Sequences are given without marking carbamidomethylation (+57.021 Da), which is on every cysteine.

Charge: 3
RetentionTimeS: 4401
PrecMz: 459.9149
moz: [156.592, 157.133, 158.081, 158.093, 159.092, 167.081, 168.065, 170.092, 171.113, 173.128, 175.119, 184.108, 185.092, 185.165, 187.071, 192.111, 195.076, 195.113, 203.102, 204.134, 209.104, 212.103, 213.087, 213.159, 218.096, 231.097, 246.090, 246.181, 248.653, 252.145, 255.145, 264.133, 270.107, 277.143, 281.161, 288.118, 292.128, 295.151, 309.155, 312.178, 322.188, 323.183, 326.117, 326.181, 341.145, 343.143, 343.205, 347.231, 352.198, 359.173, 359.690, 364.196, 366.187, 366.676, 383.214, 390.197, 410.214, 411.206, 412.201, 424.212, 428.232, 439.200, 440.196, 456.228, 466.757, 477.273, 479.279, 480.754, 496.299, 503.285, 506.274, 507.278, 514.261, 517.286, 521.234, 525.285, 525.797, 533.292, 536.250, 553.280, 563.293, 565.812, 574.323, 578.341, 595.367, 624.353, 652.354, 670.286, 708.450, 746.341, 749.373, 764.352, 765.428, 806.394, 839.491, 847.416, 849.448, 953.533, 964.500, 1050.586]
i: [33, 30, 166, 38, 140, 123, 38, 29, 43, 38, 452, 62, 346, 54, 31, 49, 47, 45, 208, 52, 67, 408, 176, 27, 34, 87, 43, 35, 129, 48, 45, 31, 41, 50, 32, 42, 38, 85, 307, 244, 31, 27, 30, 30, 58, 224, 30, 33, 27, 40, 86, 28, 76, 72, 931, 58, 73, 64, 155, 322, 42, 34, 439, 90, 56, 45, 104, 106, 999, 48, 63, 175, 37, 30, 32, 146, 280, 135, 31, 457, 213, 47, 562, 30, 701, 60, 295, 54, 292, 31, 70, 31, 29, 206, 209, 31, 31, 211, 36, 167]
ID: ETPPNMLVIAHR 0.99
Modified residues: none
Elemental formula: C60H100N18O17S
Calculated monoisotopic mass: 1376.7235 Da
Bond coverage: 10 of 11
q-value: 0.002
From protein: Peptide/opine/nickel uptake family ABC transporter, periplasmic substrate-binding protein (SPO1543, Q5LT71)
Location: 29-40
Protein's organism: Ruegeria pomeroyi
Precursor neutral mass: 1376.723 Da
Specificity: one end was not made by the enzyme
Residues whose order the peaks leave open: E1-T2
Ions assigned: y4 (496.299), y3 (383.214), y5 (595.367), y10++ (574.323), PPNML internal (553.280), y1 (175.119), PPNM internal (440.196), PN internal (212.103), PPN internal (309.155), y6 (708.450), y9++ (525.797), y2 (312.178), PNM internal (343.143), y8 (953.533), y7 (839.491), a2 (203.102), b2-H2O (213.087), y9 (1050.586), y4++ (248.653), PNML internal (456.228), b2 (231.097), y2-NH3 (295.151), y3-NH3 (366.187), AH internal (209.104), PN-CO internal (184.108), LV-CO internal (185.165), b6 (670.286), y3++ (192.111), y10-NH3++ (565.812), y8++ (477.273), PP internal (195.113), NM internal (246.090), NML internal (359.173), y1-NH3 (158.093), NM-CO internal (218.096), y2++ (156.592), b5-H2O (521.234), IAH internal (322.188), y9-NH3++ (517.286), y5-NH3 (578.341), LV internal (213.159)

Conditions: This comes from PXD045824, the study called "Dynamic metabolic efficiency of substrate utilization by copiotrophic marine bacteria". Organisms in this study: Alteromonas macleodii and Ruegeria pomeroyi DSS-3. Experimental condition: strain: DSS-3; material: cells; medium: acetate. The protease here was trypsin. These spectra were measured on Orbitrap Fusion.